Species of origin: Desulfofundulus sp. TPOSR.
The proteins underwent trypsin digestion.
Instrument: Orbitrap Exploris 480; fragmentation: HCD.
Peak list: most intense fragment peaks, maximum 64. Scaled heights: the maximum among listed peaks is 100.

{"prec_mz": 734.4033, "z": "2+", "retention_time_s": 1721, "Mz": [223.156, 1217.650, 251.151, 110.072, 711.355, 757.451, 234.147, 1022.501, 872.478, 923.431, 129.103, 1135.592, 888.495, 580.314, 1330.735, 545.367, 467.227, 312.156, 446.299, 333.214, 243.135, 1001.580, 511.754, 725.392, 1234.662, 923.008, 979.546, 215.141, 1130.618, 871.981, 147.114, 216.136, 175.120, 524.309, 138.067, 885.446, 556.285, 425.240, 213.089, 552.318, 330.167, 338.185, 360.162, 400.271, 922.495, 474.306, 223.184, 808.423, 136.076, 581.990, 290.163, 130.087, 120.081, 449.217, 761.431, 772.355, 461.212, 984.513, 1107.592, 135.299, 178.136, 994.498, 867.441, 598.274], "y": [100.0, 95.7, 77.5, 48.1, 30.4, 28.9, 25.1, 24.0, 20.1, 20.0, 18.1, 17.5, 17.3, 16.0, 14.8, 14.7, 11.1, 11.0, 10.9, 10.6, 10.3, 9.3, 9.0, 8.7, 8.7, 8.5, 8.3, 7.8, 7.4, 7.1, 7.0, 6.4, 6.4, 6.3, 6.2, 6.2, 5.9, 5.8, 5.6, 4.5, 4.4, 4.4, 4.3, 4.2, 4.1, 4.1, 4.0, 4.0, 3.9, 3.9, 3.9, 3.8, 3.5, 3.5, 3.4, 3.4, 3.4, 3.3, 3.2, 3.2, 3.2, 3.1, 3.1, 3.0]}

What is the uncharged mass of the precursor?
1466.792 Da = 2 × (m/z − 1.00728).

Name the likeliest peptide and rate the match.
HISEIMPDVLVSK
Estimated probability: 0.99

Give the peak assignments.
H immonium = 110.07, y1-H2O = 129.10, y1-NH3 = 130.09, y1 = 147.11, int. PD = 213.09, int. EI-CO = 215.14, y2-H2O = 216.14, a2 = 223.16, y2 = 234.15, int. EI = 243.14, b2 = 251.15, int. PDV = 312.16, int. ISE = 330.17, y3 = 333.21, b3 = 338.19, int. PDVL = 425.24, y4 = 446.30, b4-H2O = 449.22, int. SEIM = 461.21, b4 = 467.23, b9++ = 511.75, int. PDVLV = 524.31, y5 = 545.37, a5 = 552.32, b5 = 580.31, b6 = 711.36, parent-H2O++ = 725.39, y7 = 757.45, y8 = 888.50, b8 = 923.43, y9 = 1001.58, b9 = 1022.50, a10 = 1107.59, y10 = 1130.62, b10 = 1135.59, y11 = 1217.65, b11 = 1234.66, y12 = 1330.74

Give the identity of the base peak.
You are looking at a2 at m/z 223.156, which corresponds to the first 2 residues (HI), charge 1+, minus CO.

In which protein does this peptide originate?
Flavorubredoxin (SAMN02745219_01640, A0A1M6G5M6, Desulfofundulus thermosubterraneus), residues 287 to 299.

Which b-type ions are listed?
b2, b3, b4, b5, b6, b8, b9, b10 and b11.

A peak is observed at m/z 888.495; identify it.
m/z 888.495, ion y8, the last 8 residues (MPDVLVSK), charge 1+.